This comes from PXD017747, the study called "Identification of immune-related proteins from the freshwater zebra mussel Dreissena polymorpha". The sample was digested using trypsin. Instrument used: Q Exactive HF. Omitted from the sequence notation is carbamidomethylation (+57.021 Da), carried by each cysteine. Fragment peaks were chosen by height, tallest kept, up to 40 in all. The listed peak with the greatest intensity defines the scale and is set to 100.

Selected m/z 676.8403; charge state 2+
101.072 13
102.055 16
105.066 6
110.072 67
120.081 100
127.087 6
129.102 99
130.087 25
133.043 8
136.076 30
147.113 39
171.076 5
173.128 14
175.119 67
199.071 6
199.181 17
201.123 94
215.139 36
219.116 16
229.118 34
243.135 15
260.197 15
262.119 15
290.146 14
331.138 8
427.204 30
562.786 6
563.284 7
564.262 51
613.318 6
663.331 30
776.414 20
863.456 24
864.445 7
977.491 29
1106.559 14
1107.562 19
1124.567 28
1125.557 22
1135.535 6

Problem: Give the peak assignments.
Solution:
- 175.12: y1+
- 290.15: y2+
- 427.20: y3+
- 564.26: y4+
- 663.33: y5+
- 776.41: y6+
- 863.46: y7+
- 977.49: y8+
- 1124.57: y9+
- 562.79: y9++
- 229.12: b2+
- 201.12: a2+
- 262.12: int. FN
- 110.07: immonium H
- 120.08: immonium F
- 563.28: y9++ iso1

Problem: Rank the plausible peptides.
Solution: DIFNSLVHHDR - 0.99

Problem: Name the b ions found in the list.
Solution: b2.